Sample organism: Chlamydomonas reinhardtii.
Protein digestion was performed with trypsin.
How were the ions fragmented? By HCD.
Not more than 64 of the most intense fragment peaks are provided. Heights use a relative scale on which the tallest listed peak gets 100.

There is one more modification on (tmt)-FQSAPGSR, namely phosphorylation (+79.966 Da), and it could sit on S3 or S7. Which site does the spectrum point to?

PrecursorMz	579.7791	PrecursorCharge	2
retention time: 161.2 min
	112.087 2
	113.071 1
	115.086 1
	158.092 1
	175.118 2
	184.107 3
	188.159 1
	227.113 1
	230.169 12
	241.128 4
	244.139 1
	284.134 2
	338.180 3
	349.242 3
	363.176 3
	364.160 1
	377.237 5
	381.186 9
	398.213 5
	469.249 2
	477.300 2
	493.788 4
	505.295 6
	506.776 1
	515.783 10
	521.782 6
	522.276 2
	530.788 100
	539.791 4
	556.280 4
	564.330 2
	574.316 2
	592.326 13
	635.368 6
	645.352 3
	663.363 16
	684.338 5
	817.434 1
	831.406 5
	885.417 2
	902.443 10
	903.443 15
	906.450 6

Localization to S7 is in line with b3 at 592.326, b4 at 663.363 and b6 at 817.434; localization to S3 is not. The answer is S7, corresponding to (tmt)-FQSAPGS(ph)R.

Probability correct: 99%
Interpreted peaks:
- 175.12: y1
- 377.24: b1
- 505.30: b2
- 592.33: b3
- 663.36: b4
- 817.43: b6
- 158.09: y1-NH3
- 244.14: y2-H3PO4
- 398.21: y4-H3PO4
- 469.25: y5-H3PO4
- 556.28: y6-H3PO4
- 684.34: y7-H3PO4
- 574.32: b3-H2O
- 645.35: b4-H2O
- 349.24: a1
- 477.30: a2
- 564.33: a3
- 635.37: a4
- 530.79: precursor-H3PO4++
- 112.09: imm. R-NH3
- 230.17: tag ion